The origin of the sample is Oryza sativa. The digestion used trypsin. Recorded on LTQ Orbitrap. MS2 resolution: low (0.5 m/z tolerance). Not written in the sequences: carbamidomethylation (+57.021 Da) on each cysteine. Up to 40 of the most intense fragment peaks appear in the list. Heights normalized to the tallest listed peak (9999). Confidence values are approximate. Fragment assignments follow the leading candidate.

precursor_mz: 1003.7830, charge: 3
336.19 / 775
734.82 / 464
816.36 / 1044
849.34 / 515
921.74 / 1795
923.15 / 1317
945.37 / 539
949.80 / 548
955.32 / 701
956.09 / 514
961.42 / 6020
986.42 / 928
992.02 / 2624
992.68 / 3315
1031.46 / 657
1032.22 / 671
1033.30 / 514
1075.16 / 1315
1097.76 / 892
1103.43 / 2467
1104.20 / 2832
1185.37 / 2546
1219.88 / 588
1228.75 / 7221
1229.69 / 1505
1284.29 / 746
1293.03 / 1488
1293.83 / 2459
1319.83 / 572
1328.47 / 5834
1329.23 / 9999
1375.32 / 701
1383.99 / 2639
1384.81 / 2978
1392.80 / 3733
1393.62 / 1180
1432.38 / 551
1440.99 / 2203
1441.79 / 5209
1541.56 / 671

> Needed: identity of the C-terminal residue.
The residue is arginine (R).

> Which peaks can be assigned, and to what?
816.36	y8
945.37	y9
1541.56	y15
849.34	y16^2+
921.74	y18^2+
1031.46	y20^2+
1075.16	y21^2+
1103.43	y22^2+
1185.37	y23^2+
1228.75	y24^2+
1293.03	y25^2+
1328.47	y26^2+
1392.80	y27^2+
1440.99	y28^2+
961.42	y28^3+
734.82	b14^2+
1097.76	b21^2+
1284.29	y25-H2O^2+
336.19	b3-H2O
1383.99	y27-H2O^2+ or y27-NH3^2+

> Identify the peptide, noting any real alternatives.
{"KPQAESYGSGYGSRPQQGGEEYGSGGYGR": "99%"}

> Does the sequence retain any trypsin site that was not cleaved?
No, none.

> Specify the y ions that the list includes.
y8, y9, y15, y16, y18, y20, y21, y22, y23, y24, y25, y26, y27 and y28.

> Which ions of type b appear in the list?
b14 and b21.

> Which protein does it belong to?
Os06g0232000 protein (P0479H10.4-1, A3B9Y4), residues 230 to 258.